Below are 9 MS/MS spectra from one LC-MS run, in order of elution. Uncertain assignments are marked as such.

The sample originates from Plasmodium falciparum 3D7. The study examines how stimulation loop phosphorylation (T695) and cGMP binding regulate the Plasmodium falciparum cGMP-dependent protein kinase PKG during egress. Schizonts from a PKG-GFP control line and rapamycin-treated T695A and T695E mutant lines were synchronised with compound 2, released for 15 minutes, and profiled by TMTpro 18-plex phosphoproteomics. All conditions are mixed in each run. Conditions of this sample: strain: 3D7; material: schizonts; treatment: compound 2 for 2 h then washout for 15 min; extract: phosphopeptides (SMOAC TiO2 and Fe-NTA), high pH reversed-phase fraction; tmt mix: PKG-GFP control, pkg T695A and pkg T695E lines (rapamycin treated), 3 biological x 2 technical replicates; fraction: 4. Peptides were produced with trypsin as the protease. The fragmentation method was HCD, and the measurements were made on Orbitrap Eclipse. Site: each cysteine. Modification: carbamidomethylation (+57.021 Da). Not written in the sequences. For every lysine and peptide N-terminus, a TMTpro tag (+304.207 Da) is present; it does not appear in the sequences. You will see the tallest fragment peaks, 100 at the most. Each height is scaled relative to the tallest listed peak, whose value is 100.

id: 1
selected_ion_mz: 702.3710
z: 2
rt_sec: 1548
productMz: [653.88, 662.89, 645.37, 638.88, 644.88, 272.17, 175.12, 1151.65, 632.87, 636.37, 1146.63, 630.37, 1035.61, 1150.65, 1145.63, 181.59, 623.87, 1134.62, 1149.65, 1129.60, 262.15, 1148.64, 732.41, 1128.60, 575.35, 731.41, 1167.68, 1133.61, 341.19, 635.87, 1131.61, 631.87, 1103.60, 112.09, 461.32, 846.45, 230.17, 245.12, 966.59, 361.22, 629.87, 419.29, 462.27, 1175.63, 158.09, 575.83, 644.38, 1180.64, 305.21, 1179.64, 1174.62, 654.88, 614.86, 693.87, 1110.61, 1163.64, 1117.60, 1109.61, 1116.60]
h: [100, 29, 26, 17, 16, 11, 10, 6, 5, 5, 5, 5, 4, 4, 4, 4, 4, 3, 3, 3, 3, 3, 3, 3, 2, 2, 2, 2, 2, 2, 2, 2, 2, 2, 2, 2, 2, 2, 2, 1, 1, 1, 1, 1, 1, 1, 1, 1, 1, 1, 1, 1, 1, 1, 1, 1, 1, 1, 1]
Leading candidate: RNSS(+79.97)ITVSR [60%]; RNS(+79.97)SITVSR [35%]
Same sequence; the site is what is uncertain.
Peak annotations (best match): y1 at 175.12 | y2 at 262.15 | b4-H3PO4 at 731.41 | imm R-NH3 at 112.09 | b1 at 461.32 | y2-NH3 at 245.12 | y3 at 361.22 | y4 at 462.27 | y1-NH3 at 158.09 | b3-H2O at 644.38 | cleaved tag at 305.21

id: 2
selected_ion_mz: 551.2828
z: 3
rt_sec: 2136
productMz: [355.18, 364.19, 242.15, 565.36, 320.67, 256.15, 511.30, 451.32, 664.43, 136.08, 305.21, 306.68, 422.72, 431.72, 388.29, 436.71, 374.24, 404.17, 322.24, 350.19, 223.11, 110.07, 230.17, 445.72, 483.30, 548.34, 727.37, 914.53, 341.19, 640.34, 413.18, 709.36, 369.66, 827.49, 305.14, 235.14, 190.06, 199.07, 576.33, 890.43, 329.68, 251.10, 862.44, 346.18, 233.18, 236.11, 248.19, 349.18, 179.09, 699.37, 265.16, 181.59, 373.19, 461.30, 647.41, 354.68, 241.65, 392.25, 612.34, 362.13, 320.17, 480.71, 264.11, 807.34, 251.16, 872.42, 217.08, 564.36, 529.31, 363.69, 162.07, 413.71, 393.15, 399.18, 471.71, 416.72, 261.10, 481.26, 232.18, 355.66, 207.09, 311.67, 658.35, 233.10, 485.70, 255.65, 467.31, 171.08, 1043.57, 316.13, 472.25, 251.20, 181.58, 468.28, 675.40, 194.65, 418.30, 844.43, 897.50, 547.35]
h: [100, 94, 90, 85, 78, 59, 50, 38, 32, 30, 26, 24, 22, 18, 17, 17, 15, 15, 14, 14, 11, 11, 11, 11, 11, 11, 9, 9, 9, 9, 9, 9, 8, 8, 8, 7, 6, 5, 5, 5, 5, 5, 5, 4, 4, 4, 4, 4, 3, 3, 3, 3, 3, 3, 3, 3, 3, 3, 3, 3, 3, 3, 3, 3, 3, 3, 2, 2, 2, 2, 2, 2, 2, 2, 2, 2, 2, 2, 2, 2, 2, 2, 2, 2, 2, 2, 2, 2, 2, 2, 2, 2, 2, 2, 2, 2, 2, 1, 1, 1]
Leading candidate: S(+79.97)HESYVNK [99%]
Mods: phosphorylation on S1
Molecular formula: C57[13C]14H113N14[15N]4O24P
Bond coverage: 6 of 7
Order not shown by the fragments: S1-H2
Peak annotations: b4-H3PO4++ at 364.19 | y2 at 565.36 | b3-H3PO4++ at 320.67 | b2-H3PO4++ at 256.15 | b2-H3PO4 at 511.30 | y1 at 451.32 | y3 at 664.43 | imm Y at 136.08 | cleaved tag at 305.21 | b4-H2O++ at 404.17 | int(SY-CO) at 223.11 | imm H at 110.07 | b5-H3PO4++ at 445.72 | y2-NH3 at 548.34 | b4-H3PO4 at 727.37 | y5 at 914.53 | b3-H3PO4 at 640.34 | b4++ at 413.18 | b3++ at 369.66 | y4 at 827.49 | b2++ at 305.14 | int(ES-H2O) at 199.07 | b5-H3PO4 at 890.43 | int(SY) at 251.10 | y3-NH3 at 647.41 | b4-H2O at 807.34 | int(ES) at 217.08 | b5-H2O++ at 485.70 | y6 at 1043.57 | y5-NH3 at 897.50 | y2-H2O at 547.35

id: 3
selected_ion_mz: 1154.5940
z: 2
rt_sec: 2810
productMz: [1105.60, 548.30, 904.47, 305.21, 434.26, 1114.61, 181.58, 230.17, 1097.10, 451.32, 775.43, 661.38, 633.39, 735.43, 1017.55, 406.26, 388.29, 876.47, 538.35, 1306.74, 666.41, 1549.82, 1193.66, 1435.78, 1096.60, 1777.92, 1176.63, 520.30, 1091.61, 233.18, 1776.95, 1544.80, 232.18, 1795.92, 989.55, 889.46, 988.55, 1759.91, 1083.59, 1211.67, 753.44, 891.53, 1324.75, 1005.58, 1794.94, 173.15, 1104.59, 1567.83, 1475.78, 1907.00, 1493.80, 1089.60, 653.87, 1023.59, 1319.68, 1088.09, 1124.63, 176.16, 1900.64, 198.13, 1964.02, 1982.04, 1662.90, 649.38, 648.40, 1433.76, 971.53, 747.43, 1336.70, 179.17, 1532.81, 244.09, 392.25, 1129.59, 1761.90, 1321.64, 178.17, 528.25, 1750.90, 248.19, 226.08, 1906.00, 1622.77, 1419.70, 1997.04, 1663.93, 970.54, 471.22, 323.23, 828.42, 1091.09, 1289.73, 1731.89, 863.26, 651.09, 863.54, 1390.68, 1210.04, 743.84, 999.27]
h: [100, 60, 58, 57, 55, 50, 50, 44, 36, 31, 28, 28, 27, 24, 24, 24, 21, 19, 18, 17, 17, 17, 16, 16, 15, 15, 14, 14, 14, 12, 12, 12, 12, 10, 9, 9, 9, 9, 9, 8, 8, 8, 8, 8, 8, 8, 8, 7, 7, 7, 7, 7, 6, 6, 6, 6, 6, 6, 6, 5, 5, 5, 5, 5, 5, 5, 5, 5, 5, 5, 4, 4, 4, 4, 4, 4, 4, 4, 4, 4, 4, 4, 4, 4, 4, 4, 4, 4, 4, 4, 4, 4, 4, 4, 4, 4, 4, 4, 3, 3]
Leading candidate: ENINEISTNRS(+79.97)QSK [95%]
Mods: phosphorylation on S11
Molecular formula: C80[13C]14H161N24[15N]4O36P
Bond coverage: 12 of 13
Order not shown by the fragments: T8-N9
Peak annotations: precursor-H3PO4++ at 1105.60 | b2 at 548.30 | b5 at 904.47 | cleaved tag at 305.21 | b1 at 434.26 | y1 at 451.32 | b4 at 775.43 | b3 at 661.38 | a3 at 633.39 | y4-H3PO4 at 735.43 | b6 at 1017.55 | a1 at 406.26 | a5 at 876.47 | y2 at 538.35 | y9-H3PO4 at 1306.74 | y3 at 666.41 | y11-H3PO4 at 1549.82 | y8-H3PO4 at 1193.66 | y10-H3PO4 at 1435.78 | a2 at 520.30 | y13-H3PO4 at 1776.95 | b11-H3PO4 at 1544.80 | a6 at 989.55 | y5-H3PO4 at 891.53 | y6-H3PO4 at 1005.58 | b7 at 1104.59 | b10 at 1475.78 | y9-H3PO4++ at 653.87 | b9 at 1319.68 | y12-H3PO4 at 1662.90 | y3-NH3 at 649.38 | y3-H2O at 648.40 | a4 at 747.43 | int(NE) at 244.09 | int(NE-H2O) at 226.08 | int(NINE) at 471.22

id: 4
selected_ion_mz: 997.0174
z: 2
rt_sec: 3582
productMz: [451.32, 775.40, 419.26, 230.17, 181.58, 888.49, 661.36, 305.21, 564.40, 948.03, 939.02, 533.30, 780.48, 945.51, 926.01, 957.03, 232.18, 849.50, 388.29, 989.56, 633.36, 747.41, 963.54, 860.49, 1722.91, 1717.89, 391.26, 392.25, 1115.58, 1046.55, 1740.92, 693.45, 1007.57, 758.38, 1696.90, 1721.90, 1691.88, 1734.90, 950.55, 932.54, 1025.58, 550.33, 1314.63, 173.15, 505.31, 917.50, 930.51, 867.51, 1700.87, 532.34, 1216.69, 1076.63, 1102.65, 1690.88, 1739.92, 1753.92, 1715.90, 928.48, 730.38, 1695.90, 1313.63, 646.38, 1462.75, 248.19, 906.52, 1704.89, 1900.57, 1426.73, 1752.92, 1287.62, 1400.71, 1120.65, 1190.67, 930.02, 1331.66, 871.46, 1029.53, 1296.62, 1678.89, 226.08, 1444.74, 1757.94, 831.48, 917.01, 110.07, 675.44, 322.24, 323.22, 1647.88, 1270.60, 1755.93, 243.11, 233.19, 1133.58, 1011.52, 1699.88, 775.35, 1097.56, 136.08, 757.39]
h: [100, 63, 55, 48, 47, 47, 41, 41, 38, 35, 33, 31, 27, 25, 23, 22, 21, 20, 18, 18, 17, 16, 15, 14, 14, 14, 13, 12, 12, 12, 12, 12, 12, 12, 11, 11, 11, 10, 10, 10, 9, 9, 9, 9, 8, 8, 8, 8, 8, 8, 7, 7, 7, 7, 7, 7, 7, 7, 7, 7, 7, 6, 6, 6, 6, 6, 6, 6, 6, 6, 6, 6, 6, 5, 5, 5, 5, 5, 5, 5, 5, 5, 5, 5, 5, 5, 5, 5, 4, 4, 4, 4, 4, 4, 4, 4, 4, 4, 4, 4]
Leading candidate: NNQNLGTS(+79.97)SELK [85%]; NNQNLGTSS(+79.97)ELK [10%]
Same sequence; the site is what is uncertain.
Mods: phosphorylation on S8
Molecular formula: C68[13C]14H140N19[15N]4O31P
Bond coverage: 11 of 11
Order not shown by the fragments: none
Peak annotations (best match): y1 at 451.32 | b4 at 775.40 | b1 at 419.26 | b5 at 888.49 | b3 at 661.36 | cleaved tag at 305.21 | y2 at 564.40 | precursor-H3PO4++ at 948.03 | b2 at 533.30 | y4 at 780.48 | b6 at 945.51 | y5-H3PO4 at 849.50 | a3 at 633.36 | a4 at 747.41 | a5 at 860.49 | a1 at 391.26 | b8-H3PO4 at 1115.58 | b7 at 1046.55 | y3 at 693.45 | y7-H3PO4 at 1007.57 | b4-NH3 at 758.38 | y6-H3PO4 at 950.55 | a2 at 505.31 | b6-NH3 at 928.48 | y8-H3PO4 at 1120.65 | b10-H3PO4 at 1331.66 | b5-NH3 at 871.46 | b7-NH3 at 1029.53 | b11-H3PO4 at 1444.74 | y3-H2O at 675.44 | int(NQ) at 243.11 | b4-H2O at 757.39

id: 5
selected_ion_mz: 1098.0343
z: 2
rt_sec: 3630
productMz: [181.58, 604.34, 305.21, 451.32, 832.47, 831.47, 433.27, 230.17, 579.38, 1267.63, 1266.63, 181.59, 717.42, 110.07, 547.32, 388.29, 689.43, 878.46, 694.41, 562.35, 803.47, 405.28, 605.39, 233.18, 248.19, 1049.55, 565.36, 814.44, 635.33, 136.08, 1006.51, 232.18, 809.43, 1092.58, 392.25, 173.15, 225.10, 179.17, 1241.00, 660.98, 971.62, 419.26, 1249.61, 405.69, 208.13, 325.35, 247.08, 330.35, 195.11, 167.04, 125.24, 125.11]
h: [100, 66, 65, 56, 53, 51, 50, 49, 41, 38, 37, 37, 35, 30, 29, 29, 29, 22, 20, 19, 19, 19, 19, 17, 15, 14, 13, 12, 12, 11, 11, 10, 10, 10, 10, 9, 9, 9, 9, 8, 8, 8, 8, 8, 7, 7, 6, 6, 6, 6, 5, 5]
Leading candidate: QNGINPYQS(+79.97)DDQK [99%]
Mods: phosphorylation on S9
Molecular formula: C78[13C]14H146N21[15N]4O34P
Bond coverage: 9 of 12
Order not shown by the fragments: P6-S9
Peak annotations: b3 at 604.34 | cleaved tag at 305.21 | y1 at 451.32 | b5 iso1 at 832.47 | b5 at 831.47 | b1 at 433.27 | y2 at 579.38 | y8-H3PO4 iso1 at 1267.63 | y8-H3PO4 at 1266.63 | b4 at 717.42 | b2 at 547.32 | a4 at 689.43 | y5-H3PO4 at 878.46 | y3 at 694.41 | y2-NH3 at 562.35 | a5 at 803.47 | a1 at 405.28 | b5-NH3 at 814.44 | imm Y at 136.08 | y6-H3PO4 at 1006.51 | y4 at 809.43

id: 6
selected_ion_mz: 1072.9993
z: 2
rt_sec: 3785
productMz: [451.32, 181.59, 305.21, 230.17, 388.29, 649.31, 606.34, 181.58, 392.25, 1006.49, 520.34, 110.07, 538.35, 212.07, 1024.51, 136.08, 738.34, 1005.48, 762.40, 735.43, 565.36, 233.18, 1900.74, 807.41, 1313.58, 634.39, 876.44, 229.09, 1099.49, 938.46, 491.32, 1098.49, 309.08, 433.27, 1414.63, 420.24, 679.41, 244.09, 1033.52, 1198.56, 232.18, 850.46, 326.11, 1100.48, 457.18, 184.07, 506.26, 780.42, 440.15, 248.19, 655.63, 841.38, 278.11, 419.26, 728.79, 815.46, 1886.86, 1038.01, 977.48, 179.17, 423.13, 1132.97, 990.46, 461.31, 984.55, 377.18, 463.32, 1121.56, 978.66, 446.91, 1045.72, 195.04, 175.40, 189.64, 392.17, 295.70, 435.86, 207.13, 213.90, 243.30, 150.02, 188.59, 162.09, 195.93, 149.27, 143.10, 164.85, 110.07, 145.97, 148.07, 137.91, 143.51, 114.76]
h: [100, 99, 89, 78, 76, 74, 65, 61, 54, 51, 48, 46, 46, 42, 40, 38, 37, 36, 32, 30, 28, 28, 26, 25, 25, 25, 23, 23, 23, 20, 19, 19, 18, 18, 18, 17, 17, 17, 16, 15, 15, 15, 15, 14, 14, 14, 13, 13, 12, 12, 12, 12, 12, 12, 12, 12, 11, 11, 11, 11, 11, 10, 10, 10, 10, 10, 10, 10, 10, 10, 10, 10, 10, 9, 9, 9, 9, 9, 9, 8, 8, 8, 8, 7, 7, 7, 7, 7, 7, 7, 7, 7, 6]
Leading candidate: SVDSNMCVDTNS(+79.97)K [70%]; SVDSNMCVDT(+79.97)NSK [30%]
Same sequence; the site is what is uncertain.
Peak annotations (best match): y1 at 451.32 | cleaved tag at 305.21 | b3 at 606.34 | b1 at 392.25 | y2-H3PO4 at 520.34 | y4-H3PO4 at 735.43 | b5 at 807.41 | y3-H3PO4 at 634.39 | b7 iso1 at 1099.49 | b6 at 938.46 | b2 at 491.32 | b7 at 1098.49 | y5-H3PO4 at 850.46 | a2 at 463.32

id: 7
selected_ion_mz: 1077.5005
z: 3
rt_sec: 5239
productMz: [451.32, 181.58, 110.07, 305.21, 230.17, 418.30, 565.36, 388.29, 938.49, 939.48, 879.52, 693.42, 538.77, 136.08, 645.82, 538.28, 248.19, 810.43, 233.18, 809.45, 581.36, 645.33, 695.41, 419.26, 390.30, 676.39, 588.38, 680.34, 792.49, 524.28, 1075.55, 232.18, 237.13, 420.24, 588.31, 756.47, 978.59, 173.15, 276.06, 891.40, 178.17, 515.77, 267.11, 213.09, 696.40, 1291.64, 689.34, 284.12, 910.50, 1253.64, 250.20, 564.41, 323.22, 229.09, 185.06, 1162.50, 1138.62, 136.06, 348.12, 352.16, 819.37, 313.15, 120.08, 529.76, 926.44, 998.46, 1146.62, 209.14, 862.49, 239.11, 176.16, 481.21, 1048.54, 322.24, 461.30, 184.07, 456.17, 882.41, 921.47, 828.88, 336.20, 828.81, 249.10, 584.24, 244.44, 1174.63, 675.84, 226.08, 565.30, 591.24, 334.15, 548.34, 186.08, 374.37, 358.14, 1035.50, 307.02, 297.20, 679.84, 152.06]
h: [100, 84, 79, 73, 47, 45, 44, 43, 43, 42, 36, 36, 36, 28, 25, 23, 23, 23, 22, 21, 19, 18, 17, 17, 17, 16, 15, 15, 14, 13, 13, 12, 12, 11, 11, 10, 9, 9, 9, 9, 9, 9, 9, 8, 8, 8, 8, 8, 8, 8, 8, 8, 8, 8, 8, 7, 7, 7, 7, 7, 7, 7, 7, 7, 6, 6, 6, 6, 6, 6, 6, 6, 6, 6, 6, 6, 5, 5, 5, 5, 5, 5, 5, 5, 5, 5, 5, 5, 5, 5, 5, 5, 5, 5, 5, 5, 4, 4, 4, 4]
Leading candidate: LYNNEHVDS(+79.97)YDSGVDCVSVQNK [80%]; LYNNEHVDSYDS(+79.97)GVDCVSVQNK [10%]; LYNNEHVDSY(+79.97)DSGVDCVSVQNK [5%]
Same sequence; the site is what is uncertain.
Peak annotations (best match): y1 at 451.32 | imm H at 110.07 | cleaved tag at 305.21 | b1 at 418.30 | y2 at 565.36 | b5 at 938.49 | y5 at 879.52 | y3 at 693.42 | imm Y at 136.08 | b8++ iso1 at 645.82 | b6++ at 538.28 | b4 at 809.45 | b2 at 581.36 | b8++ at 645.33 | b3 at 695.41 | a1 at 390.30 | y3-NH3 at 676.39 | y4 at 792.49 | b6 at 1075.55 | int(HV) at 237.13 | y6 at 978.59 | int(DC) at 276.06 | int(EH) at 267.11 | a5 at 910.50 | y8 at 1253.64 | int(NN) at 229.09 | y7 at 1138.62 | int(HVD) at 352.16 | b6-NH3++ at 529.76 | int(HV-CO) at 209.14 | y5-NH3 at 862.49 | int(EH-CO) at 239.11 | int(EHVD) at 481.21 | int(EH-H2O) at 249.10 | y2-NH3 at 548.34 | int(NNE) at 358.14 | b9-H3PO4++ at 679.84

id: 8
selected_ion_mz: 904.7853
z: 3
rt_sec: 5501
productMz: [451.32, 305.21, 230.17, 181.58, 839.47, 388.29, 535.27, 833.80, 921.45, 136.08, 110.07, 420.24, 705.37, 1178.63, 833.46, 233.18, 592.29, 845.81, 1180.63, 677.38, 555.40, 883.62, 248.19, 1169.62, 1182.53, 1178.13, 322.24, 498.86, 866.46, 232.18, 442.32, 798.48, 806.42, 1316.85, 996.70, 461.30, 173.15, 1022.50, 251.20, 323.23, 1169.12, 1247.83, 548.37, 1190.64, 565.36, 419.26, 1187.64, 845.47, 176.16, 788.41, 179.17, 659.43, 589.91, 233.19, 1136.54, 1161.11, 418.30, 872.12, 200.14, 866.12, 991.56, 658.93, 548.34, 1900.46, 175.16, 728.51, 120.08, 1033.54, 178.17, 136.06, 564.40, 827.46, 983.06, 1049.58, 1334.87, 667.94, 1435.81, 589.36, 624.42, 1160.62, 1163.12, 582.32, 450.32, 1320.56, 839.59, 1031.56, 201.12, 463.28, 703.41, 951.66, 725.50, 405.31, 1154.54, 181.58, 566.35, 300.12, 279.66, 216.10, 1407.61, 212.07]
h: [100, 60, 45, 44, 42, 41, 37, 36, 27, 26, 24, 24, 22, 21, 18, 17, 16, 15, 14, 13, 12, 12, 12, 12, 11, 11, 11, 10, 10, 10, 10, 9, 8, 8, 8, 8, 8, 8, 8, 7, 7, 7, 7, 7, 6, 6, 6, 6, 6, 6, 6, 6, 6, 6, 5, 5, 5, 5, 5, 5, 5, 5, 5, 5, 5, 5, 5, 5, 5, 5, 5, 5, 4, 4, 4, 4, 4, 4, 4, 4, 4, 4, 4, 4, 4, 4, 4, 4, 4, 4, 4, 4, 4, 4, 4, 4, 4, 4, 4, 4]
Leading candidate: DDGLTDTCSS(+79.97)S(+79.97)ILKK [65%]; DDGLTDTCS(+79.97)SS(+79.97)ILKK [25%]
Same sequence; the site is what is uncertain.
Peak annotations (best match): y1 at 451.32 | cleaved tag at 305.21 | b2 at 535.27 | b6 at 921.45 | b1 at 420.24 | b4 at 705.37 | b3 at 592.29 | a4 at 677.38 | y4++ at 555.40 | y2 at 883.62 | b8 at 1182.53 | y3++ at 498.86 | y2++ at 442.32 | b5 at 806.42 | y3 at 996.70 | b7 at 1022.50 | b5-H2O at 788.41 | y5-H3PO4++ at 589.91 | precursor-H3PO4+++ at 872.12 | a8 at 1154.54

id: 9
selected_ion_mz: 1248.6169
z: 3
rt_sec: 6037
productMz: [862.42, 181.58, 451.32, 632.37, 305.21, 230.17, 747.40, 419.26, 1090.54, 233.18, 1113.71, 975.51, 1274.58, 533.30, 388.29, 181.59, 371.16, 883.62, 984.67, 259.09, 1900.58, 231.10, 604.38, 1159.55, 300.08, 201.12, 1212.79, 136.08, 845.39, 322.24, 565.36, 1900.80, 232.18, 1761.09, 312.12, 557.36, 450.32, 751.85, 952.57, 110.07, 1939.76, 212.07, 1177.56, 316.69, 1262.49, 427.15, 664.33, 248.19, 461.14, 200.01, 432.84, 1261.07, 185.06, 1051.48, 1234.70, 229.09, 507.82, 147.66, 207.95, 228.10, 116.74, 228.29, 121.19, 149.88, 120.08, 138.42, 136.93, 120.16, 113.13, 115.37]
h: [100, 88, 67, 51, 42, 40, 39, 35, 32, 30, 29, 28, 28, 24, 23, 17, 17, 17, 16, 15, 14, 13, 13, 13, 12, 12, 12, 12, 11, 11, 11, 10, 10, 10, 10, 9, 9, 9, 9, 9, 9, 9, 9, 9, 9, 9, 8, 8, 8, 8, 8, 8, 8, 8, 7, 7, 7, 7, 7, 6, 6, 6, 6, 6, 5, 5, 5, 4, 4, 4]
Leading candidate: NNVDDLDS(+79.97)DVEEADVTEESAVETKK [50%]; NNVDDLDSDVEEADVTEES(+79.97)AVETKK [30%]; NNVDDLDSDVEEADVT(+79.97)EESAVETKK [15%]
Same sequence; the site is what is uncertain.
Peak annotations (best match): b5 at 862.42 | y1 at 451.32 | b3 at 632.37 | cleaved tag at 305.21 | b4 at 747.40 | b1 at 419.26 | b7 at 1090.54 | y4 at 1113.71 | b6 at 975.51 | b9-H3PO4 at 1274.58 | b2 at 533.30 | y2 at 883.62 | y3 at 984.67 | int(EE) at 259.09 | int(TE) at 231.10 | a3 at 604.38 | b8-H3PO4 at 1159.55 | int(VT) at 201.12 | y5 at 1212.79 | b5-NH3 at 845.39 | y4++ at 557.36